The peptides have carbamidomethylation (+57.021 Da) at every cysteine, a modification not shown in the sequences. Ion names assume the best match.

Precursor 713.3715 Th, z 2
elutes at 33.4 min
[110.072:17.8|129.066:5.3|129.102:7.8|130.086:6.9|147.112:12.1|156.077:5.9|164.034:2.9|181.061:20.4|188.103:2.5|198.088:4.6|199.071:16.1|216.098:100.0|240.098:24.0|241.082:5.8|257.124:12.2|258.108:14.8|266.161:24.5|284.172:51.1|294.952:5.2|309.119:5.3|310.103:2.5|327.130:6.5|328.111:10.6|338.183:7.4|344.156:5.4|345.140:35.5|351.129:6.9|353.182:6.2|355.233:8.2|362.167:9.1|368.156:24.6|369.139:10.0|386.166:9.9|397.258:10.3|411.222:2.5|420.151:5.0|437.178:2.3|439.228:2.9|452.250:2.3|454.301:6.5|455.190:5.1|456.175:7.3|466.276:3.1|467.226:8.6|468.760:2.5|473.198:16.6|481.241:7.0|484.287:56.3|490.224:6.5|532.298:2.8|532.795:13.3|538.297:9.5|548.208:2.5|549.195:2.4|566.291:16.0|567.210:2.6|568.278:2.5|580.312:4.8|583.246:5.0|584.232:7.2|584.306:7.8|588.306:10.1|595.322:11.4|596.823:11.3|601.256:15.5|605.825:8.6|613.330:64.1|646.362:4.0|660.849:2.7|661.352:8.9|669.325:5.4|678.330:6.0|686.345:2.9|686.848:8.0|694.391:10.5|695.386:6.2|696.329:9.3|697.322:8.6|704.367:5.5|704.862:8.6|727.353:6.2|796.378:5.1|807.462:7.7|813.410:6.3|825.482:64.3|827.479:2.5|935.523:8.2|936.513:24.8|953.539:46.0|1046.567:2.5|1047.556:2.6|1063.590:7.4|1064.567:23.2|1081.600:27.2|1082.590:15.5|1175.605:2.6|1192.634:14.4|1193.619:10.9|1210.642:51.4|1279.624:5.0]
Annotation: 147.112 y1 +K; 284.172 y2 +H; 397.258 y3 +L; 484.287 y4 +S; 613.330 y5 +E; 825.482 y7 +LV; 953.539 y8 +Q; 1081.600 y9 +Q; 1210.642 y10 +Q[+0.9840]; 605.825 y10(2+); 216.098 b2 +SQ; 345.140 b3 +Q[+0.9840]; 473.198 b4 +Q; 601.256 b5 +Q; 813.410 b7 +LV; 1279.624 b11; 129.102 y1-H2O; 130.086 y1-NH3; 266.161 y2-H2O; 466.276 y4-H2O; 595.322 y5-H2O; 694.391 y6-H2O; 935.523 y8-H2O; 936.513 y8-NH3; 468.760 y8-NH3(2+); 1063.590 y9-H2O; 1064.567 y9-NH3; 532.298 y9-H2O(2+); 532.795 y9-NH3(2+); 1192.634 y10-H2O; 1193.619 y10-NH3; 596.823 y10-H2O(2+); 660.849 y11-H2O(2+); 198.088 b2-H2O; 199.071 b2-NH3; 327.130 b3-H2O; 328.111 b3-NH3; 455.190 b4-H2O; 456.175 b4-NH3; 583.246 b5-H2O; 584.232 b5-NH3; 696.329 b6-H2O; 796.378 b7-NH3; 188.103 a2; 704.367 precursor-H2O(2+); 704.862 precursor-NH3(2+); 257.124 int(QQ); 258.108 int(QQ[+0.9840]); 338.183 int(SLH); 386.166 int(QQ[+0.9840]Q); 467.226 int(ESLH); 110.072 immonium H
Sequence: SQQ[+0.9840]QQLVESLHK
Confidence: 99%
PTMs: deamidation on Q3
Formula: C60H100N18O22
Error: +1.7 ppm
Intensity explained: 74%
Backbone bonds with an ion: 9 of 11
Protein: Nucleoporin p54 (NUP54, Q7Z3B4)
Protein's organism: Homo sapiens
Order taken from the database: S1-Q2, L6-V7

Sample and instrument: Source species: Homo sapiens. Proteolysis: trypsin. The experiment used HCD for fragmentation.